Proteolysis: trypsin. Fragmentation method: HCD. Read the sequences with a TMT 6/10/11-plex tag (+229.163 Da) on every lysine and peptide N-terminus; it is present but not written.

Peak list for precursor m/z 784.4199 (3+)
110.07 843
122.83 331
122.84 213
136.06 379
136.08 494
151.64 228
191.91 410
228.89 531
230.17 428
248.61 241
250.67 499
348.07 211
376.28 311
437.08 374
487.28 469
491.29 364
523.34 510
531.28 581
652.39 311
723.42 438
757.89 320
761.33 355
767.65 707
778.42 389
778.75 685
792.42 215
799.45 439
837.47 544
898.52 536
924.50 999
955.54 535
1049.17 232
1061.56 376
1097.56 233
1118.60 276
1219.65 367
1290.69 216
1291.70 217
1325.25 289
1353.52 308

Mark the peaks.
376.28: y1 +K, 523.34: y2 +F, 652.39: y3 +E, 723.42: y4 +A, 837.47: y5 +N, 924.50: y6 +S, 1061.56: y7 +H, 531.28: y7^2+, 799.45: b7, 898.52: b8 +V, 955.54: b9 +G, 1118.60: b10 +Y, 1219.65: b11 +T, 1290.69: b12 +A, 757.89: b14^2+ +HS, 778.42: precursor-H2O^3+, 778.75: precursor-NH3^3+, 110.07: immonium H, 136.08: immonium Y, 230.17: whole tag, 1291.70: b12 isotope

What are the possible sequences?
1. IAEAAGGVGYTAHSNAEFK: high

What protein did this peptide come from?
Pyruvate oxidase (HWN39_09815, A0A7Y7QGR5), residues 493 to 511 (other genes whose proteins hold it: 3).